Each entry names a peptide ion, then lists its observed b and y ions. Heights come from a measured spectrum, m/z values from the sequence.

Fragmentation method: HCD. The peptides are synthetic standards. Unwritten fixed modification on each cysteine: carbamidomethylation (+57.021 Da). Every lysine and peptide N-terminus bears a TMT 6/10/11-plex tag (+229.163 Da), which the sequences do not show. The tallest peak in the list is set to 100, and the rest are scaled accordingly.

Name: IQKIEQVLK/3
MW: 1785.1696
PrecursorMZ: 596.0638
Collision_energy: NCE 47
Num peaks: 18
343.254 63 b1
376.276 100 y1
414.789 44 b3(2+)
471.313 50 b2
489.360 60 y2
535.852 50 b5(2+)
588.428 21 y3
599.882 45 b6(2+)
649.416 10 b7(2+)
658.439 4 y7(2+)
705.958 1 b8(2+)
716.487 14 y4
722.469 6 y8(2+)
828.571 8 b3
845.529 14 y5
958.613 9 y6
1070.697 6 b5
1198.756 5 b6

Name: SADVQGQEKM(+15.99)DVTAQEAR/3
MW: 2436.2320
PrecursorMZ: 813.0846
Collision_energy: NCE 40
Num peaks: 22
175.119 37 y1
246.156 51 y2
317.202 17 b1
375.199 5 y3
388.239 11 b2
503.257 100 y4
574.294 16 y5
602.335 27 b4
675.342 11 y6
701.391 14 b9(2+)
730.393 31 b5
774.410 55 y7
774.908 1 b10(2+)
787.415 12 b6
832.422 4 b11(2+)
889.437 14 y8
915.473 14 b7
918.460 1 y14(2+)
932.480 2 b13(2+)
967.994 2 y15(2+)
1032.028 2 b15(2+)
1044.516 15 b8

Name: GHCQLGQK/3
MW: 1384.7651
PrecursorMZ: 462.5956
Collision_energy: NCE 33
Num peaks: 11
212.629 5 b2(2+)
292.644 31 b3(2+)
356.674 80 b4(2+)
376.276 38 y1
424.251 56 b2
441.726 7 b6(2+)
504.334 22 y2
561.356 100 y3
584.281 30 b3
674.440 38 y4
712.340 9 b4

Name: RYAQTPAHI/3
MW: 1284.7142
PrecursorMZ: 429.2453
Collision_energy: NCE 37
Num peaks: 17
132.102 10 y1
193.639 4 b1(2+)
219.129 2 y4(2+)
269.161 31 y2
310.690 7 b3(2+)
340.198 3 y3
374.719 22 b4(2+)
386.271 4 b1
425.243 61 b5(2+)
437.251 3 y4
473.769 56 b6(2+)
509.288 100 b7(2+)
577.817 2 b8(2+)
620.372 5 b3
748.430 7 b4
849.478 16 b5
1017.568 8 b7

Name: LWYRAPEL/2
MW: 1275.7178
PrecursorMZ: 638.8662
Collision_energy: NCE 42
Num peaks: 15
132.102 9 y1
261.145 7 y2
343.254 100 b1
358.197 50 y3
424.753 77 b4(2+)
429.234 14 y4
460.271 9 b5(2+)
508.798 5 b6(2+)
529.334 97 b2
573.319 8 b7(2+)
585.336 12 y5
692.397 44 b3
748.399 17 y6
848.498 3 b4
934.478 38 y7

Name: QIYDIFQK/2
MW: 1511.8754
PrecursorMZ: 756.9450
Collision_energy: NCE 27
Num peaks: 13
358.229 58 b1
376.276 27 y1
471.313 58 b2
504.334 18 y2
634.376 22 b3
651.403 29 y3
749.403 100 b4
764.487 97 y4
862.487 28 b5
879.514 20 y5
1009.556 15 b6
1042.577 34 y6
1155.661 36 y7

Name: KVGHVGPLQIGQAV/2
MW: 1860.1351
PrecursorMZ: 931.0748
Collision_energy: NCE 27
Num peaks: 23
487.287 5 y5
567.363 1 b7(2+)
587.428 9 b1
615.346 4 y6
623.905 18 b8(2+)
686.497 8 b2
687.935 99 b9(2+)
743.518 4 b3
744.477 100 b10(2+)
772.987 35 b11(2+)
825.483 7 y8
837.017 96 b12(2+)
872.535 83 b13(2+)
880.577 26 b4
882.504 15 y9
979.645 29 b5
981.573 6 y10
1036.667 13 b6
1118.632 3 y11
1175.653 4 y12
1246.804 7 b8
1274.722 3 y13
1374.862 5 b9

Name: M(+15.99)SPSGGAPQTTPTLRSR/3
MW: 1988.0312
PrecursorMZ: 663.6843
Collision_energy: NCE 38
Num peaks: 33
175.119 71 y1
209.630 2 y3(2+)
262.151 32 y2
266.172 3 y4(2+)
316.696 3 y5(2+)
365.222 42 y6(2+)
377.206 24 b1
415.746 17 y7(2+)
418.252 8 y3
464.238 29 b2
466.270 14 y8(2+)
530.299 12 y9(2+)
578.825 88 y10(2+)
614.344 11 y11(2+)
632.384 9 y5
642.855 3 y12(2+)
648.322 6 b4
671.365 35 y13(2+)
705.344 11 b5
714.881 11 y14(2+)
729.437 79 y6
762.365 74 b6
763.408 100 y15(2+)
806.924 39 y16(2+)
830.484 21 y7
833.402 62 b7
864.451 5 b15(2+)
931.532 26 y8
1059.591 11 y9
1156.643 20 y10
1284.702 2 y12
1341.723 2 y13
1612.840 2 y16

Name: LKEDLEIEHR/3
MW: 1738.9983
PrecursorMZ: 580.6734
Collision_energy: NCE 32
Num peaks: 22
175.119 41 y1
312.178 64 y2
343.254 4 b1
350.760 5 b2(2+)
415.281 9 b3(2+)
441.220 3 y3
472.794 77 b4(2+)
529.337 8 b5(2+)
554.305 12 y4
593.858 46 b6(2+)
650.400 24 b7(2+)
683.347 4 y5
699.383 10 y9(2+)
714.921 100 b8(2+)
783.451 22 b9(2+)
796.431 28 y6
911.458 4 y7
944.582 2 b4
1040.501 3 y8
1186.708 3 b6
1299.792 2 b7
1428.835 8 b8

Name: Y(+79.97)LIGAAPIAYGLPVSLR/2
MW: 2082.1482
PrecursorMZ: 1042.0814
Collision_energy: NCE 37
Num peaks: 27
175.119 39 y1
288.203 8 y2
375.235 12 y3
473.200 100 b1
571.356 42 y5
586.284 77 b2
684.440 6 y6
699.368 43 b3
741.462 16 y7
756.389 36 b4
827.427 50 b5
898.464 61 b6
904.525 12 y8
975.562 15 y9
995.516 1 b7
1088.646 3 y10
1108.600 8 b8
1179.638 6 b9
1185.699 54 y11
1256.736 23 y12
1327.773 12 y13
1342.701 3 b10
1384.795 46 y14
1399.722 3 b11
1497.879 19 y15
1512.807 4 b12
1610.963 13 y16

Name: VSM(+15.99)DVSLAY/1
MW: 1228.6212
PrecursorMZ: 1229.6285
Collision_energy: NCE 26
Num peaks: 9
329.239 16 b1
416.271 8 b2
563.306 7 b3
678.333 45 b4
777.401 42 b5
864.433 35 b6
901.397 3 y8
977.518 72 b7
1048.555 100 b8

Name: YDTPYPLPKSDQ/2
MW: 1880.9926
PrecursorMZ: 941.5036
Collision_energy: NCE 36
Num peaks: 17
393.234 19 b1
508.260 100 b2
609.308 35 b3
706.361 6 b4
767.440 6 b9(2+)
803.446 68 y5
810.956 2 b10(2+)
868.469 16 b11(2+)
869.424 22 b5
916.530 4 y6
966.477 3 b6
1013.583 26 y7
1079.561 10 b7
1176.646 3 y8
1273.699 9 y9
1374.747 4 y10
1489.774 1 y11